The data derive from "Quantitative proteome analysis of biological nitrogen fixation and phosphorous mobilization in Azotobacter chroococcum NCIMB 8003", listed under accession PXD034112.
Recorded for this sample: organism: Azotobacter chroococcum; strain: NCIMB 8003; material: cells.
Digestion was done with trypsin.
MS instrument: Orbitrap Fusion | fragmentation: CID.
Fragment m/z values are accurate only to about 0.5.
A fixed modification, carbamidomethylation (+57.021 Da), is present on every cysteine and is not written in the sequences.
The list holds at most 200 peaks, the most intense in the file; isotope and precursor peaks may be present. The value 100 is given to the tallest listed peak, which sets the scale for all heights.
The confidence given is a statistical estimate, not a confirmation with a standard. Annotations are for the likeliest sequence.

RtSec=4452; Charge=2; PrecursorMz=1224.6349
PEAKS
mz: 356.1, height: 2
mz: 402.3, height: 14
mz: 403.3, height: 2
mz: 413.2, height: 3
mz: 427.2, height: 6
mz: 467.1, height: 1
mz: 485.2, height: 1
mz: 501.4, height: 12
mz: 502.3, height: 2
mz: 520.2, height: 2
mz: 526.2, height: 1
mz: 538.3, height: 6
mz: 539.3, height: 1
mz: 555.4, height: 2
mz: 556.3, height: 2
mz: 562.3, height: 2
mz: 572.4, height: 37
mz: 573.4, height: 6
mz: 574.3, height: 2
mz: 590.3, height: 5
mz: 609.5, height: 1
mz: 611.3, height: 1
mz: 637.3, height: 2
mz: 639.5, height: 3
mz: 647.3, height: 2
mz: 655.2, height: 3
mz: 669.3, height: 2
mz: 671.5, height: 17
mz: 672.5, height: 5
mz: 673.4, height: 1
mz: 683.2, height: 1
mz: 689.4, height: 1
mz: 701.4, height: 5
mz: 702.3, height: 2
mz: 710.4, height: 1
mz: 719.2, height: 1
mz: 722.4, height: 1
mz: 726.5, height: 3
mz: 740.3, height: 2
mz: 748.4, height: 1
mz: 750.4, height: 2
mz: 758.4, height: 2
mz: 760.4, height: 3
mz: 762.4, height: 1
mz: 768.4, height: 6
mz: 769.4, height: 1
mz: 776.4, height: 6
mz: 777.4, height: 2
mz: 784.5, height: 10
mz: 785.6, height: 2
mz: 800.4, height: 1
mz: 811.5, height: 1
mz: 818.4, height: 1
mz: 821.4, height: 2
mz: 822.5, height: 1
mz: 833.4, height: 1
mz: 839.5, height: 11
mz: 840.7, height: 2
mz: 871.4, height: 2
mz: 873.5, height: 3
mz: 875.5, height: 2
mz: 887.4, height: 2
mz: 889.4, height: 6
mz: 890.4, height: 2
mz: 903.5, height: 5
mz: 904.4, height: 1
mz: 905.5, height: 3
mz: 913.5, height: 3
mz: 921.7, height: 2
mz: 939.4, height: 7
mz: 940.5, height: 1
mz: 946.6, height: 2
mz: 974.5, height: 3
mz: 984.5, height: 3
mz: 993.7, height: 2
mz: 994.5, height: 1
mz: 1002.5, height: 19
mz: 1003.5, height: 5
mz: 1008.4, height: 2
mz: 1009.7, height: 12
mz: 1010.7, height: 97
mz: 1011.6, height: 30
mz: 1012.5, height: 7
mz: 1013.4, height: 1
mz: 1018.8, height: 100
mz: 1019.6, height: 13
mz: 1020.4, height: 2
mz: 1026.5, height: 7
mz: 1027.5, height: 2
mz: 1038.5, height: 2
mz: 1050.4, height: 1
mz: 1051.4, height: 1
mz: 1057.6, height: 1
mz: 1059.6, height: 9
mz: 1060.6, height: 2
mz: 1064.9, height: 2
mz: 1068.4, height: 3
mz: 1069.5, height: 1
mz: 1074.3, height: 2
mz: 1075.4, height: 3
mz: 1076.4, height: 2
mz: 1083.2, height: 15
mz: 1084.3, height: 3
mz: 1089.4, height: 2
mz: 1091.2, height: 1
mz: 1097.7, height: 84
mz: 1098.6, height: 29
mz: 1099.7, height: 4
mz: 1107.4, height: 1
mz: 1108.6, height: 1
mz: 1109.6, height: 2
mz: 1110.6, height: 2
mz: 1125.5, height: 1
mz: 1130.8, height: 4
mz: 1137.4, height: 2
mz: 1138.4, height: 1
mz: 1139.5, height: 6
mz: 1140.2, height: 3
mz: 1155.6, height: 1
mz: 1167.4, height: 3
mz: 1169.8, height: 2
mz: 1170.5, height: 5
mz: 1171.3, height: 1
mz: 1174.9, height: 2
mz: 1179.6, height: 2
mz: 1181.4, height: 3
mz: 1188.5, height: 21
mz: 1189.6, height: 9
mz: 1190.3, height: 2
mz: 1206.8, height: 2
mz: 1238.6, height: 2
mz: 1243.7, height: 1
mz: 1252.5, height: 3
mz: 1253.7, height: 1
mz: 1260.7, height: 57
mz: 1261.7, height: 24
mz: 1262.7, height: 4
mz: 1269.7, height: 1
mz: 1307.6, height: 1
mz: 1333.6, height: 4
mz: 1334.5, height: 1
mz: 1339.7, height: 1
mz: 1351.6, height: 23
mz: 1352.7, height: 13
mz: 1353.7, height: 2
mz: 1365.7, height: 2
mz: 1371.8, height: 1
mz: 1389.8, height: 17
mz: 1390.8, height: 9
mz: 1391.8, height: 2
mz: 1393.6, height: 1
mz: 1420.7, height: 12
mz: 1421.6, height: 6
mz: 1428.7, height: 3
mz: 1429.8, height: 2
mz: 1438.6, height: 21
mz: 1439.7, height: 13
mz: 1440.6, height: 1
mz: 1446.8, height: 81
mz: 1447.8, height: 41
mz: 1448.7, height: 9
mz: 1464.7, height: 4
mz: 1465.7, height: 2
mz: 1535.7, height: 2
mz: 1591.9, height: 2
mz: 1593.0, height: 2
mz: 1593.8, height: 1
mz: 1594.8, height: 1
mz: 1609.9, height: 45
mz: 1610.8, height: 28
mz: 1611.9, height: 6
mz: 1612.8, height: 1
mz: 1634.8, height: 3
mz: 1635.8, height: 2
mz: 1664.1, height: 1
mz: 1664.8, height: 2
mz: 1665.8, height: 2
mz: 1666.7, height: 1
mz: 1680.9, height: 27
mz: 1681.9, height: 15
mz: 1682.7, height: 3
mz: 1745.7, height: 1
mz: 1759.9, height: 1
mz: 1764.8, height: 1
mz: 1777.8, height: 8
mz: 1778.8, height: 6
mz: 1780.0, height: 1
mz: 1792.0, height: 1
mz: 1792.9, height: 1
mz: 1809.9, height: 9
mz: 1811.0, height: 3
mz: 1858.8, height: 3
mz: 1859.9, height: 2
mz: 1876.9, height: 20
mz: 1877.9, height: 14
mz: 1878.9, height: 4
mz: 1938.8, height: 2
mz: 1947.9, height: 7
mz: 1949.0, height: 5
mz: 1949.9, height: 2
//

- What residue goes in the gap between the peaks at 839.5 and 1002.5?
  Gap: 163.0 | Match: tyrosine (Y) | Residue mass: 163.1

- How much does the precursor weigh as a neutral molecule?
  The calculation (m/z − 1.00728) × 2 returns 2447.255 Da.

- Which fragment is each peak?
  402.3 -> y3, 403.3 -> y3 13C, 413.2 -> b4, 501.4 -> y4, 502.3 -> y4 13C, 572.4 -> y5, 573.4 -> y5 13C, 639.5 -> b6, 671.5 -> y6, 672.5 -> y6 13C, 768.4 -> b7, 769.4 -> b7 13C, 784.5 -> y7, 785.6 -> y7 13C, 839.5 -> b8, 905.5 -> y16 2+, 913.5 -> y8, 974.5 -> a9, 984.5 -> b9-H2O, 1002.5 -> b9, 1003.5 -> b9 13C, 1009.7 -> y18-H2O 2+, 1010.7 -> y9, 1011.6 -> y9 13C, 1018.8 -> y18 2+, 1059.6 -> b10, 1060.6 -> b10 13C, 1083.2 -> y19 2+, 1097.7 -> y10, 1098.6 -> y10 13C, 1170.5 -> b11-H2O, 1188.5 -> b11, 1189.6 -> b11 13C, 1260.7 -> y11, 1261.7 -> y11 13C, 1333.6 -> b12-H2O, 1334.5 -> b12-H2O 13C, 1351.6 -> b12, 1352.7 -> b12 13C, 1389.8 -> y12, 1390.8 -> y12 13C, 1420.7 -> b13-H2O, 1421.6 -> b13-H2O 13C, 1428.7 -> y13-H2O, 1438.6 -> b13, 1439.7 -> b13 13C, 1446.8 -> y13, 1447.8 -> y13 13C, 1591.9 -> y14-H2O, 1593.0 -> y14-H2O 13C, 1609.9 -> y14, 1610.8 -> y14 13C, 1664.8 -> b15, 1665.8 -> b15 13C, 1680.9 -> y15, 1681.9 -> y15 13C, 1777.8 -> b16, 1778.8 -> b16 13C, 1809.9 -> y16, 1811.0 -> y16 13C, 1858.8 -> b17-H2O, 1859.9 -> b17-H2O 13C, 1876.9 -> b17, 1877.9 -> b17 13C, 1947.9 -> b18, 1949.0 -> b18 13C

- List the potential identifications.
  #1 VAIEPEEAYGEYSPELVAVLNR [99%]

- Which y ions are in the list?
  y3, y4, y5, y6, y7, y8, y9, y10, y11, y12, y13, y14, y15, y16, y18 and y19.